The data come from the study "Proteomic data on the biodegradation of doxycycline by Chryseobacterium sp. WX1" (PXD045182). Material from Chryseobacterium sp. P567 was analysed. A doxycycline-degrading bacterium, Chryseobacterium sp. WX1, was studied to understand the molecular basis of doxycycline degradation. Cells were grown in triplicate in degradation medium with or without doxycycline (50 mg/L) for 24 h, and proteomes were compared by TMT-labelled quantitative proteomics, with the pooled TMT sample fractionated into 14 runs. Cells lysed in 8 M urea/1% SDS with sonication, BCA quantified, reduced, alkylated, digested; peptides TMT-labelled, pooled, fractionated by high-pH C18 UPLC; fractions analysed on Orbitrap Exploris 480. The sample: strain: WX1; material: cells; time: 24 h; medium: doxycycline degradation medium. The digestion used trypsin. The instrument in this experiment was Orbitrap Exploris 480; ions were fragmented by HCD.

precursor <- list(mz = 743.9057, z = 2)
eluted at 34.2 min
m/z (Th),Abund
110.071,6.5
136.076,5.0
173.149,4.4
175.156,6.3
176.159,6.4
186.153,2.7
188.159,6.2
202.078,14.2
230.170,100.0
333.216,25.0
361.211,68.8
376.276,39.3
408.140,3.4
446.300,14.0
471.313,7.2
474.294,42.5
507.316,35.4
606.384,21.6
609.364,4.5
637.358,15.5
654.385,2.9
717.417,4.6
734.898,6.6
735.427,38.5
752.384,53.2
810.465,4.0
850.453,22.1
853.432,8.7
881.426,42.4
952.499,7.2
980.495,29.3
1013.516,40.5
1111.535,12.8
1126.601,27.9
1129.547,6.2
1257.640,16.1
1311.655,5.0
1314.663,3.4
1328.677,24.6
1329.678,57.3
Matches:
1) (tmt)-MIYDEVMK(tmt) (secure)
Modifications: a TMT 6/10/11-plex tag on the N-terminus and a TMT 6/10/11-plex tag on K8 | Intensity explained: 79% | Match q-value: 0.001
Ion assignments: imm Y 136.076; intact tag 230.170; a1 333.216; b1 361.211; y1 376.276; YDE internal 408.140; a2 446.300; b2 474.294; y2 507.316; y3 606.384; a3 609.364; b3 637.358; y4-H2O 717.417; precursor-H2O^2 734.898; y4 735.427; b4 752.384; y5 850.453; a5 853.432; b5 881.426; a6 952.499; b6 980.495; y6 1013.516; b7 1111.535; y7 1126.601